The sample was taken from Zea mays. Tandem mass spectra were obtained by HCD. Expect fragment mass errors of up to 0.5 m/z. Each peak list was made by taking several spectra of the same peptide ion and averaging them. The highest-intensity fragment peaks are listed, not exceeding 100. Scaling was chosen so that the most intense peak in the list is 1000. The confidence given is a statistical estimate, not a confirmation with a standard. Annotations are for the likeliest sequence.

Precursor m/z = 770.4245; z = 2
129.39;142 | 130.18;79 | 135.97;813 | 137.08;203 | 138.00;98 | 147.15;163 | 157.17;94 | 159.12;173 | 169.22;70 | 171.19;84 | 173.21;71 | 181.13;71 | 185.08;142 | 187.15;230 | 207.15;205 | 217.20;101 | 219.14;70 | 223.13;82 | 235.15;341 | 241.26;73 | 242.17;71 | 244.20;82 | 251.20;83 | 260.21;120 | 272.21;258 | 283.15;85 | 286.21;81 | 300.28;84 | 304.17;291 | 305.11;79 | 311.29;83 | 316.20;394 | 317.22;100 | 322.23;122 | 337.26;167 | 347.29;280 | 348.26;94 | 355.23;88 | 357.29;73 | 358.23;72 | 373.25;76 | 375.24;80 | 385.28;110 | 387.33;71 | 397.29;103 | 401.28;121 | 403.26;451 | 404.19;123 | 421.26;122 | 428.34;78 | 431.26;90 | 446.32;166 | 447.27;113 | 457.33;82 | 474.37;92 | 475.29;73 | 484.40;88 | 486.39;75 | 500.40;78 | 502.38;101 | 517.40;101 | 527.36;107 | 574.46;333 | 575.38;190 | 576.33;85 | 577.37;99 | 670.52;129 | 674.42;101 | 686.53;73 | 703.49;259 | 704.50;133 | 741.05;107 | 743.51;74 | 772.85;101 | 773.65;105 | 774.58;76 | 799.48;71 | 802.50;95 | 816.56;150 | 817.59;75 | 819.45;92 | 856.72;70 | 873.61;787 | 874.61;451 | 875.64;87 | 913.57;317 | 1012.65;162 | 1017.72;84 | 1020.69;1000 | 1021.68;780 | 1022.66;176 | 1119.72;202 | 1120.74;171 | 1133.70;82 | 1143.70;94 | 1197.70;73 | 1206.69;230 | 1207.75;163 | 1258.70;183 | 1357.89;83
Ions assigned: 1020.69: y10; 873.61: y9; 1021.68: y10+i; 403.26: b4-H2O; 874.61: y9+i; 316.20: b3-H2O; 574.46: y6; 347.29: y3; 703.49: y7; 187.15: b2; 1206.69: y12; 1119.72: y11; 159.12: a2; 1120.74: y11+i; 446.32: y4; 147.15: y1; 1207.75: y12+i; 816.56: y8; 704.50: y7+i; 404.19: b4-H2O+i; 421.26: b4; 260.21: y2; 502.38: b5-H2O; 517.40: y5; 819.45: b8-H2O; 500.40: y5-NH3; 817.59: y8+i; 686.53: y7-NH3; 799.48: y8-NH3; 169.22: b2-H2O
Leading candidate: VSFSVFGLEGAVSLK (99%)
Modifications: none
Elemental formula: C72H114N16O21
Calculated monoisotopic mass: 1538.8344 Da
Backbone bonds with an ion: 13 of 14
Residues whose order the peaks leave open: V1-S2